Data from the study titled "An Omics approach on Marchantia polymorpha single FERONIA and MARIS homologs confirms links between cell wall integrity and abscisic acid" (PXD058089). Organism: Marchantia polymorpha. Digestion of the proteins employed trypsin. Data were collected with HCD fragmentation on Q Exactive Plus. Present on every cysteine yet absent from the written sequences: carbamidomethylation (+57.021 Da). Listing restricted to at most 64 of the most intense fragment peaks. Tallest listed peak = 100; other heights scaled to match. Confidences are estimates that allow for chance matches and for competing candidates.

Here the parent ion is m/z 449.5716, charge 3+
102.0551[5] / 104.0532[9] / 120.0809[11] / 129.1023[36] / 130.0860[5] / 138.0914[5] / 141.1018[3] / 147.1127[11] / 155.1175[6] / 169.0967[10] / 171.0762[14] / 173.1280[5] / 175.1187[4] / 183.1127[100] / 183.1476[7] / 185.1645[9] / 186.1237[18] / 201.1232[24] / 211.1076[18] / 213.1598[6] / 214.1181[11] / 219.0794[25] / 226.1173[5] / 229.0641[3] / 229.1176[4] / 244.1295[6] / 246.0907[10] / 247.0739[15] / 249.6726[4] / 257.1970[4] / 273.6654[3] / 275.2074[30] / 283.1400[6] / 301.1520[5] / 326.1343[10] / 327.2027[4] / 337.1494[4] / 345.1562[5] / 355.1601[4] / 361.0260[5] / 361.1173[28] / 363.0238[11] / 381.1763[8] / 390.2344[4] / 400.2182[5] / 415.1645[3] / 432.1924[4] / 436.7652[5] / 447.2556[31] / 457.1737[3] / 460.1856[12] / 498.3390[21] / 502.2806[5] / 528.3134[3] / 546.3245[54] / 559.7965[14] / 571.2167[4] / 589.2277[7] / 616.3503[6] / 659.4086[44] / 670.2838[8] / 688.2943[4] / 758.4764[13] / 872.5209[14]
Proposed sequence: EVDMNVIVGDKK
Match confidence: 99%
PTMs: none; Calculated mass: 1345.6912 Da; Precursor mass error: +1.3 ppm; Intensity explained: 68%; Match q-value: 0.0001; Residues the ladder does not order: E1-V2
Annotation:
546.3245  y5
659.4086  y6
129.1023  y1-H2O
447.2556  y4
275.2074  y2
361.1173  int(DMN)
219.0794  int(DM-CO)
201.1232  a2
186.1237  int(NV-CO)
211.1076  b2-H2O
247.0739  int(DM)
872.5209  y8
559.7965  y10(2+)
758.4764  y7
460.1856  int(VDMN)
147.1127  y1
214.1181  int(NV)
326.1343  b3-H2O
246.0907  int(MN)
104.0532  immonium M
185.1645  int(VI-CO)
670.2838  b6-H2O
589.2277  b5
213.1598  int(VI)
244.1295  int(DK)
502.2806  y9(2+)
130.0860  y1-NH3
345.1562  int(MNV)
400.2182  int(VGDK)
102.0551  a1
436.7652  y8(2+)
301.1520  int(GDK)
327.2027  int(NVI)
571.2167  b5-H2O
688.2943  b6
257.1970  y2-H2O
390.2344  y3
229.1176  b2
528.3134  y5-H2O
273.6654  y5(2+)
457.1737  b4-H2O